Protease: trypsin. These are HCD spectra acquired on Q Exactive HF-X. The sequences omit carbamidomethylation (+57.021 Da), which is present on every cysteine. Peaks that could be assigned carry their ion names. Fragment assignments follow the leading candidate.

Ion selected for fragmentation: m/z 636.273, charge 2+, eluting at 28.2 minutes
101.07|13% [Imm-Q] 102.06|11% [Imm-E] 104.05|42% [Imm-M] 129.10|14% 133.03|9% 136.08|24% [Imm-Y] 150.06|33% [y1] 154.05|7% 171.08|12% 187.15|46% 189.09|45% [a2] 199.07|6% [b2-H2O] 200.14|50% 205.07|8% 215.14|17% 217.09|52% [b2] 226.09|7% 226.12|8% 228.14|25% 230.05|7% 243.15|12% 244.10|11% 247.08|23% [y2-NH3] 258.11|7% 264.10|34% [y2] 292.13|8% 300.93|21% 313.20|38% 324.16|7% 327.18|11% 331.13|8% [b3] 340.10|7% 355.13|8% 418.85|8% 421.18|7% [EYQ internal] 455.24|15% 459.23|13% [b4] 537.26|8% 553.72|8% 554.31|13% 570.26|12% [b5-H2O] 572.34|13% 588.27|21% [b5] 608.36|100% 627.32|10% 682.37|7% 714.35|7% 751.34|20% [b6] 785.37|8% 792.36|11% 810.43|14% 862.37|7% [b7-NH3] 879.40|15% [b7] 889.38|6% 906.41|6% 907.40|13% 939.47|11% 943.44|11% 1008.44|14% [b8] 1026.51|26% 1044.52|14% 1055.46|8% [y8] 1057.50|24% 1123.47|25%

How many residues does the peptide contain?
The peptide has 10 residues.

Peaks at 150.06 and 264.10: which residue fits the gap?
gap=114.04; residue=asparagine (N); residue mass=114.04

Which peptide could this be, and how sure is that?
SENKEYQENM
Probability correct: 0.99

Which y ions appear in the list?
y1, y2 and y8.